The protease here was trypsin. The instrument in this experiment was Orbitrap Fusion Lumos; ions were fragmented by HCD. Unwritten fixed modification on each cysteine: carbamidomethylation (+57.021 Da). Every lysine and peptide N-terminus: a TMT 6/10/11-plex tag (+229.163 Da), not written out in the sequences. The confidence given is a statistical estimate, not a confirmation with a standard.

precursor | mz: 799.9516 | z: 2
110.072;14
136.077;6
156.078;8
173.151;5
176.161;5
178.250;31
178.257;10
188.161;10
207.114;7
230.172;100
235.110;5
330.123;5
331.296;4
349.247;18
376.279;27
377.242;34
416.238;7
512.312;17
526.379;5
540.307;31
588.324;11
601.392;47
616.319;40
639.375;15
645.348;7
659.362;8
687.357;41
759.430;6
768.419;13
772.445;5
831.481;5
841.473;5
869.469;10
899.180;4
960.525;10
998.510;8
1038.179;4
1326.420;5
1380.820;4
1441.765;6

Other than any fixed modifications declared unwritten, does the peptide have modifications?
No.

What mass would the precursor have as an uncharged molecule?
1597.889 Da, from (m/z − 1.00728) × 2.

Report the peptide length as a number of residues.
A total of 9 residues.

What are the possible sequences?
FYVETEPQK, 0.99

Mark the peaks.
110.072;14 [unknown]
136.077;6 [Y immonium]
156.078;8 [unknown]
173.151;5 [unknown]
176.161;5 [unknown]
178.250;31 [unknown]
178.257;10 [unknown]
188.161;10 [unknown]
207.114;7 [unknown]
230.172;100 [intact tag]
235.110;5 [unknown]
330.123;5 [unknown]
331.296;4 [unknown]
349.247;18 [a1]
376.279;27 [y1]
377.242;34 [b1]
416.238;7 [unknown]
512.312;17 [a2]
526.379;5 [unknown]
540.307;31 [b2]
588.324;11 [unknown]
601.392;47 [y3]
616.319;40 [unknown]
639.375;15 [b3]
645.348;7 [unknown]
659.362;8 [unknown]
687.357;41 [unknown]
759.430;6 [unknown]
768.419;13 [b4]
772.445;5 [unknown]
831.481;5 [y5]
841.473;5 [a5]
869.469;10 [b5]
899.180;4 [unknown]
960.525;10 [y6]
998.510;8 [b6]
1038.179;4 [unknown]
1326.420;5 [unknown]
1380.820;4 [unknown]
1441.765;6 [unknown]

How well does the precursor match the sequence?
The m/z calculates to 799.9452, so the error is +8.1 ppm.